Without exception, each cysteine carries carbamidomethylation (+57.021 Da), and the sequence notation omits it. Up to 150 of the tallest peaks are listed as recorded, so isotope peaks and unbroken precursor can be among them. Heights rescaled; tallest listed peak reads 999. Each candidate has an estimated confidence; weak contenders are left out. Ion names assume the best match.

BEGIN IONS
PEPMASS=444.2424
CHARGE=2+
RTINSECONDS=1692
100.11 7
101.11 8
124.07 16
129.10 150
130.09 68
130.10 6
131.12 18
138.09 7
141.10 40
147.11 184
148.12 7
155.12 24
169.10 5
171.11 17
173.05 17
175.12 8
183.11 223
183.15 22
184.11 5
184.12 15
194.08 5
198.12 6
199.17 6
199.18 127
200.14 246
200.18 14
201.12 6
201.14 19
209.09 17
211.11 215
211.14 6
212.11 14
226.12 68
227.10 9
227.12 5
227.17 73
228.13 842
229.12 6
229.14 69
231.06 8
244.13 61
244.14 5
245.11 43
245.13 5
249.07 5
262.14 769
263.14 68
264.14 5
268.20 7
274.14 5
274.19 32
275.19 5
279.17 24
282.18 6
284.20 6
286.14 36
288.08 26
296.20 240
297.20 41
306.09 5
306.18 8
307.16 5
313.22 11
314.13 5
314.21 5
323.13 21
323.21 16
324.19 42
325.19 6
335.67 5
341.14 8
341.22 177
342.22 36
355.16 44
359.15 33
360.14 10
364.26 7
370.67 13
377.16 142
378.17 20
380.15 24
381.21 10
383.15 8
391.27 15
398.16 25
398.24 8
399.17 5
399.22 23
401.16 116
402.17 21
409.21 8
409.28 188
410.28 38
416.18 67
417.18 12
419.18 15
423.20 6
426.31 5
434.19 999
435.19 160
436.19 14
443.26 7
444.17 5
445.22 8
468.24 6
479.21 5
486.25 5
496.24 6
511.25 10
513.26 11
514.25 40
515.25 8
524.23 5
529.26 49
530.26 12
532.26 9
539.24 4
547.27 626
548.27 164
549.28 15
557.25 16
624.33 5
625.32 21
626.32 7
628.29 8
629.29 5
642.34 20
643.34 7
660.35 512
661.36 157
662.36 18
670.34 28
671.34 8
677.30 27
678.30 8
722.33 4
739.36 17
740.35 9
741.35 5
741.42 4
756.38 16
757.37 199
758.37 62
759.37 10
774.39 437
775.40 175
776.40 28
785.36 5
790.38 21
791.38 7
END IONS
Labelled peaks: [(147.11, "y1"), (262.14, "y2"), (377.16, "y3"), (434.19, "y4"), (547.27, "y5"), (274.14, "y5 2+"), (660.35, "y6"), (774.39, "y7"), (228.13, "b2"), (341.22, "b3"), (129.10, "y1-H2O"), (130.09, "y1-NH3"), (244.13, "y2-H2O"), (245.11, "y2-NH3"), (359.15, "y3-H2O"), (360.14, "y3-NH3"), (416.18, "y4-H2O"), (529.26, "y5-H2O"), (642.34, "y6-H2O"), (756.38, "y7-H2O"), (757.37, "y7-NH3"), (211.11, "b2-NH3"), (323.21, "b3-H2O"), (324.19, "b3-NH3"), (200.14, "a2"), (313.22, "a3"), (171.11, "int(IG)"), (173.05, "int(GD)"), (199.18, "int(LI-CO)"), (227.17, "int(LI)"), (231.06, "int(DD)"), (284.20, "int(LIG)"), (286.14, "int(IGD)"), (288.08, "int(GDD)"), (398.24, "int(NLIG)"), (399.22, "int(LIGD)"), (401.16, "int(IGDD)"), (101.11, "K immonium"), (130.10, "y1-H2O iso1"), (148.12, "y1 iso1"), (200.18, "int(LI-CO) iso1"), (201.14, "a2 iso1"), (212.11, "b2-NH3 iso1"), (229.14, "b2 iso1"), (245.13, "y2-H2O iso1"), (263.14, "y2 iso1"), (264.14, "y2 iso2"), (325.19, "b3-NH3 iso1"), (342.22, "b3 iso1"), (378.17, "y3 iso1"), (402.17, "int(IGDD) iso1"), (417.18, "y4-H2O iso1"), (435.19, "y4 iso1"), (436.19, "y4 iso2"), (530.26, "y5-H2O iso1"), (548.27, "y5 iso1"), (549.28, "y5 iso2"), (643.34, "y6-H2O iso1"), (661.36, "y6 iso1"), (662.36, "y6 iso2"), (758.37, "y7-NH3 iso1"), (759.37, "y7-NH3 iso2"), (775.40, "y7 iso1"), (776.40, "y7 iso2")]
Likeliest peptide: INLIGDDK (prob. 99%)
Modified residues: none
Calculated monoisotopic mass: 886.4760 Da
Precursor error: -6.5 ppm
Intensity explained: 82%
Bond coverage: 7 of 7
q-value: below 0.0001
Protein's organism: Flavobacterium johnsoniae
Neutral mass: 886.470 Da

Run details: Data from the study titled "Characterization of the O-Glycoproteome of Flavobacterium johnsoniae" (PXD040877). The sample was prepared from Flavobacterium johnsoniae UW101. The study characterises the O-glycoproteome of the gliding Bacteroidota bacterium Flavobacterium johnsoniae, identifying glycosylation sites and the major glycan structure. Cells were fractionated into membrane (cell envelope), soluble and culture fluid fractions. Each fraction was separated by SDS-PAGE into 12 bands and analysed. Experimental condition: strain: UW101; material: soluble fraction; extract: SDS-PAGE gel bands, trypsin digest. Proteolytic enzyme: trypsin. Note that the instrument was Orbitrap Fusion Lumos.